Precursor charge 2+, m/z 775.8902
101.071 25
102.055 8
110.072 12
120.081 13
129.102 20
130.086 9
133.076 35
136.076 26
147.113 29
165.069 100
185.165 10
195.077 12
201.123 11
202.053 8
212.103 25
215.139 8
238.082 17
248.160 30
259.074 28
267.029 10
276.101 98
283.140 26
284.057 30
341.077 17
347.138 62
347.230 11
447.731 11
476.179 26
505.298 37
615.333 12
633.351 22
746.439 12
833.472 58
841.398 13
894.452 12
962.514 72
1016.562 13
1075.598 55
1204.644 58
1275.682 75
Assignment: M(+15.99)QAELESLQGTVTK
Estimated probability: 99%
Share of listed intensity explained: 69%; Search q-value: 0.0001; Protein match: Myosin-9a isoform X1 (myh9a, A0A8M2BD16); Observed mass: 1549.766 Da
Peak assignments:
101.071 25 immonium Q
102.055 8 immonium E
110.072 12 n/a
120.081 13 n/a
129.102 20 y1-H2O
130.086 9 y1-NH3
133.076 35 n/a
136.076 26 n/a
147.113 29 y1
165.069 100 n/a
185.165 10 n/a
195.077 12 n/a
201.123 11 internal SL
202.053 8 n/a
212.103 25 b2-CH4SO
215.139 8 n/a
238.082 17 n/a
248.160 30 y2
259.074 28 b2-NH3
267.029 10 n/a
276.101 98 b2
283.140 26 b3-CH4SO
284.057 30 n/a
341.077 17 n/a
347.138 62 b3
347.230 11 y3
447.731 11 n/a
476.179 26 b4
505.298 37 y5
615.333 12 n/a
633.351 22 y6
746.439 12 y7
833.472 58 y8
841.398 13 n/a
894.452 12 n/a
962.514 72 y9
1016.562 13 n/a
1075.598 55 y10
1204.644 58 y11
1275.682 75 y12

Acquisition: Sample species: Danio rerio. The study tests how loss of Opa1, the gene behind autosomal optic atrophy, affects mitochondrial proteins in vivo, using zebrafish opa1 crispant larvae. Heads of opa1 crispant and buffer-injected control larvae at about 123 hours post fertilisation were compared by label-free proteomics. Digestion of the proteins employed trypsin. Note that the instrument was Q Exactive. Where isotope peaks gave a fragment's charge, it was converted to its singly charged m/z.